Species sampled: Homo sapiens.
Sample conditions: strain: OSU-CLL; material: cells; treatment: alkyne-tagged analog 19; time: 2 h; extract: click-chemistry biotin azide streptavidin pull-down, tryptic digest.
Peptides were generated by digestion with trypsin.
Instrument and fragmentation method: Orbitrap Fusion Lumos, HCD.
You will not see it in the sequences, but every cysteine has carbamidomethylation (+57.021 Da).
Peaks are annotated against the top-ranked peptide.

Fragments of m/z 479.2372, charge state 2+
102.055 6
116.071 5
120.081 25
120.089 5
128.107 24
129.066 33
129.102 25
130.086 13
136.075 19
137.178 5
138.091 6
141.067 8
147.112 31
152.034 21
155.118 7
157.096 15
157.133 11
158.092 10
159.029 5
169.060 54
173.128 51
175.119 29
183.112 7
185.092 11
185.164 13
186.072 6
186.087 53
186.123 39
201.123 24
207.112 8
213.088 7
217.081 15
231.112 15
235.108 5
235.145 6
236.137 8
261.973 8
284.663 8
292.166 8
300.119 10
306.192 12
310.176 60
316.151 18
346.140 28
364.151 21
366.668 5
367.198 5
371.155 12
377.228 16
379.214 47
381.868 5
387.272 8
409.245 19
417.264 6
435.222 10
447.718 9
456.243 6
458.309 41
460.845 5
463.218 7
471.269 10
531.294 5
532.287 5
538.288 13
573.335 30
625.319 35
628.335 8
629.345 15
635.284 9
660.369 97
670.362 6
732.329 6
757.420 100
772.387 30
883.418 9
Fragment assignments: 147.112 [y1], 310.176 [y2], 409.245 [y3], 538.288 [y4], 625.319 [y5], 772.387 [y6], 186.087 [b2], 129.102 [y1-H2O], 130.086 [y1-NH3], 292.166 [y2-H2O], 883.418 [y7-NH3], 169.060 [b2-NH3], 158.092 [a2], 316.151 [int SEV], 346.140 [int FSE-H2O], 364.151 [int FSE], 463.218 [int FSEV], 102.055 [immonium E], 120.081 [immonium F], 136.075 [immonium Y]
Interpretation: GQFSEVYK - 99%
Molecular formula: C44H64N10O14 | Calculated mass: 956.4603 Da | Precursor mass error: -0.5 ppm | Bond coverage: 6 of 7 | From protein: Serine/threonine-protein kinase Nek6 (NEK6, Q9HC98) | Residues: 54-61 | Precursor neutral mass: 956.460 Da | Residues whose order the peaks leave open: G1-Q2